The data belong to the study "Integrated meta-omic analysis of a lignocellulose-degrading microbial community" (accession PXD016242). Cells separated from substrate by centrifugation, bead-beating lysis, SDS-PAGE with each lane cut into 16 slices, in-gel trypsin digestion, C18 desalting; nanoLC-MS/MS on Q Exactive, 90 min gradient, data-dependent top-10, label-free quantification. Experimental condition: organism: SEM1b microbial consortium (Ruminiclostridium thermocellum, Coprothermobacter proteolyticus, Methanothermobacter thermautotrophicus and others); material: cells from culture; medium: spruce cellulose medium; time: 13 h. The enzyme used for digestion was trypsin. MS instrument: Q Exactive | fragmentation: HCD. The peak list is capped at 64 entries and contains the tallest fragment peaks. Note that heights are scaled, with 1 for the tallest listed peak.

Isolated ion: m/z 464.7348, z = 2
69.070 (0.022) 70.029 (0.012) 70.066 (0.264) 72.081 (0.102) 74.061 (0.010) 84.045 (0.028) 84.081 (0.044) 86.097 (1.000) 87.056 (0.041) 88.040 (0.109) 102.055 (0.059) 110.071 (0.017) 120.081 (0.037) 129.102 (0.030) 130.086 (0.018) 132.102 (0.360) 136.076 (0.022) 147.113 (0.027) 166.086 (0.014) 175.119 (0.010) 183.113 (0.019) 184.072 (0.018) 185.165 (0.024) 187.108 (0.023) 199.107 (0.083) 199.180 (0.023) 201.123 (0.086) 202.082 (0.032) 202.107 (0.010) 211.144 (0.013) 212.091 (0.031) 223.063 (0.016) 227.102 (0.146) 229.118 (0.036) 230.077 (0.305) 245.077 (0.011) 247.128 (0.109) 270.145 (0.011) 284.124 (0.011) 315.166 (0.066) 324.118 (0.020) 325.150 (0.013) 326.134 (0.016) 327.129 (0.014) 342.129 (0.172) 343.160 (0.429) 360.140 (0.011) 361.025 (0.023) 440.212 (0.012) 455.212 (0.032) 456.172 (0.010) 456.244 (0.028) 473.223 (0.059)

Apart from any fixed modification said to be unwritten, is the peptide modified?
No, none to report.

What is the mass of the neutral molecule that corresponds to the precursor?
927.455 Da [(m/z − 1.00728) × 2].

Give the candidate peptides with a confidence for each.
NDIIPEDL
Conf.: confident, 98%
Other contenders: none in contention

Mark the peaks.
70.07 immonium P | 84.05 immonium E-H2O | 86.10 immonium L/I | 87.06 a1 | 88.04 immonium D | 102.06 immonium E | 132.10 y1 | 199.11 PE-CO internal | 202.08 a2 | 211.14 IP internal | 227.10 PE internal | 229.12 y2-H2O | 230.08 b2 | 245.08 ED internal | 247.13 y2 | 315.17 a3 | 324.12 PED-H2O internal | 325.15 b3-H2O | 326.13 b3-NH3 | 342.13 PED internal | 343.16 b3 | 455.21 y4-H2O | 456.24 b4 | 473.22 y4

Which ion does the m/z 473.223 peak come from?
Peak m/z 473.223 -> y4: the last 4 residues (PEDL), charge 1+.

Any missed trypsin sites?
The peptide contains none.